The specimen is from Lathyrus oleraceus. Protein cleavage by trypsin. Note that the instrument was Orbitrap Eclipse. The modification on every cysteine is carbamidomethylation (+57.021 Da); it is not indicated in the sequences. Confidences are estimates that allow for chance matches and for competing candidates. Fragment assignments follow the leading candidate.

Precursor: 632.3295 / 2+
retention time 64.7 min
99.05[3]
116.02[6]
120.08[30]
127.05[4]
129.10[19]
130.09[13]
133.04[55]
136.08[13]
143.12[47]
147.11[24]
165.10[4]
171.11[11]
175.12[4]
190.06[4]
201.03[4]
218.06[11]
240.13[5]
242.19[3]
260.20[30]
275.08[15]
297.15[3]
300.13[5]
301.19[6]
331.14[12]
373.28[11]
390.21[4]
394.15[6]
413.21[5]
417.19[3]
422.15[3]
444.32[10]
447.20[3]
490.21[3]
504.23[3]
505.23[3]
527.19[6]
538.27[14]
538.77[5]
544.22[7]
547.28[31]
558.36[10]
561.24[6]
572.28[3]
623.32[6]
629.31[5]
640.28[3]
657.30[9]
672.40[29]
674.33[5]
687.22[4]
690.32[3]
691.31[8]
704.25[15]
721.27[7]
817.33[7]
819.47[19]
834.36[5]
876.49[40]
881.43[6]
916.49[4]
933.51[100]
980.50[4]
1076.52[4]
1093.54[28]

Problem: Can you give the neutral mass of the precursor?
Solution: 1262.644 Da, calculated as (m/z − 1.00728) × 2.

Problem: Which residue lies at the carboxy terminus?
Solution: The residue is lysine (K).

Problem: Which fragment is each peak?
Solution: 120.08 immonium F, 129.10 y1-H2O+, 130.09 y1-NH3+, 133.04 immonium C(cam), 143.12 a2+, 147.11 y1+, 171.11 b2+, 190.06 int. CG-CO, 218.06 int. CG, 242.19 y2-H2O+, 260.20 y2+, 275.08 int. CGG, 300.13 int. NNA, 331.14 b3+, 373.28 y3+, 413.21 int. NNAI, 422.15 int. CGGF, 444.32 y4+, 447.20 int. FNNA, 538.77 y10-NH3++, 547.28 y10++, 558.36 y5+, 623.32 p-H2O++, 672.40 y6+, 819.47 y7+, 876.49 y8+, 916.49 y9-NH3+, 933.51 y9+, 1076.52 y10-NH3+, 1093.54 y10+

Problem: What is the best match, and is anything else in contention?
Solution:
  GLCGGFNNAILK, 0.99

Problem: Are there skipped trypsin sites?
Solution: No missed sites.

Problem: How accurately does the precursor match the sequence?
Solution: The m/z should be 632.3293 in theory, so the error is +0.2 ppm.

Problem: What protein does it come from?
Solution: ATP synthase gamma chain, chloroplastic (ATPC, P28552, Pisum sativum), residues 138 to 149; number of other genes with the same peptide: 1.

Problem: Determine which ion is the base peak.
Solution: m/z 933.51 represents y9+, namely the last 9 residues (GGFNNAILK), charge 1+.